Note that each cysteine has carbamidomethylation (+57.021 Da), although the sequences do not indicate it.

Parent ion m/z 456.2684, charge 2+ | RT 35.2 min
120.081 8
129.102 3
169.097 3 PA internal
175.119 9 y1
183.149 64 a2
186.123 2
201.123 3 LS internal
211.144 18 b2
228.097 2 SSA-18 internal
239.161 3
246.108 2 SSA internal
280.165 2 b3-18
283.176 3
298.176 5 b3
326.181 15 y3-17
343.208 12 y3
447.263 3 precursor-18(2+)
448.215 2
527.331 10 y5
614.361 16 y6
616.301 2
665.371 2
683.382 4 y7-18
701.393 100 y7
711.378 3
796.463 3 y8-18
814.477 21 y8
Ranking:
* PLSSALPAR - 0.99
Mods: none | Chemical formula: C40H70N12O12 | Calculated monoisotopic mass: 910.5236 Da | Cleavages seen: 6 of 8 | Protein match: Zinc finger protein 219 (ZNF219, Q9P2Y4) | Residues: 409-417 | Species: Homo sapiens | Precursor neutral mass: 910.522 Da | Order taken from the database: A5-L6, P7-A8

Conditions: Derived from Homo sapiens. The protein sample was treated with trypsin for digestion. These are HCD spectra.